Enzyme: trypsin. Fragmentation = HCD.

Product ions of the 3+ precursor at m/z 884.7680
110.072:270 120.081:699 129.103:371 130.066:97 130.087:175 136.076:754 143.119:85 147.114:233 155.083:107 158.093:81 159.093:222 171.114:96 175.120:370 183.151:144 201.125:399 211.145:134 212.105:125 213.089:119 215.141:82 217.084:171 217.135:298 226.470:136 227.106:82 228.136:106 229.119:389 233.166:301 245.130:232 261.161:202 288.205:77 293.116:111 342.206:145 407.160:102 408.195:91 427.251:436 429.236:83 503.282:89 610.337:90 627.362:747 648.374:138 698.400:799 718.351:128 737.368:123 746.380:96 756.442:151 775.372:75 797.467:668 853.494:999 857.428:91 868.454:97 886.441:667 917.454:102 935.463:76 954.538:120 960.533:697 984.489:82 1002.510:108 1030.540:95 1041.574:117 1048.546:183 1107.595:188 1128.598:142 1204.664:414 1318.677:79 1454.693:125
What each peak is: y1 +R = 175.120; y7 = 756.442; y8 +P = 853.494; y8++ = 427.251; y9 +T = 954.538; y10 +S = 1041.574; y11 +S = 1128.598; b2 +DL = 229.119; b3 +L = 342.206; b4 +S = 429.236; y1-NH3 = 158.093; a2 = 201.125; imm F = 120.081; imm Y = 136.076
Call: DLLSSFYSPDPNSTSSTPPLNAVSR, 0.90
Mods: none | Error: +4.0 ppm | Intensity explained: 33% | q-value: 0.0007 | Precursor neutral mass: 2651.282 Da